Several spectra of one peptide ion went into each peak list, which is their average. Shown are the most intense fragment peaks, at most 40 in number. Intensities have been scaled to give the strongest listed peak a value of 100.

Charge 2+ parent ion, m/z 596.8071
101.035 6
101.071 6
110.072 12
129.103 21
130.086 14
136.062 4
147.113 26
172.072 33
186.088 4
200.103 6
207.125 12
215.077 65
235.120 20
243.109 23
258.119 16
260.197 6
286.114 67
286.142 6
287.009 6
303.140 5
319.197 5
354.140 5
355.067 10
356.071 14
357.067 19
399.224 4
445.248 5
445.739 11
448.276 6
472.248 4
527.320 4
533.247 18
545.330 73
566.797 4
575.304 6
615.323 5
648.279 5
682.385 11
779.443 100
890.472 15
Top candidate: [+43.0058]-GNAQPHPSTIK (firm)
Chemical formula: C50H81N17O17 | Monoisotopic mass: 1191.5996 Da | Explained intensity: 77% | Bond coverage: 9 of 10 | Protein's organism: Escherichia coli | Residues the ladder does not order: S8-T9
Fragment ions: y1 = 147.113 | y2 = 260.197 | y4 = 448.276 | y5 = 545.330 | y6 = 682.385 | y7 = 779.443 | b1 = 101.035 | b2 = 215.077 | b3 = 286.114 | b6 = 648.279 | y1-H2O = 129.103 | y1-NH3 = 130.086 | y5-H2O = 527.320 | y8-NH3 = 890.472 | y8-H2O++ = 445.248 | y8-NH3++ = 445.739 | a3 = 258.119 | int NA = 186.088 | int AQ = 200.103 | int PH-CO = 207.125 | int PH = 235.120 | int PST = 286.142 | int PSTI = 399.224 | imm Q = 101.071 | imm H = 110.072

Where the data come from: Sample source (organism): Escherichia coli. Fragmentation mode: HCD.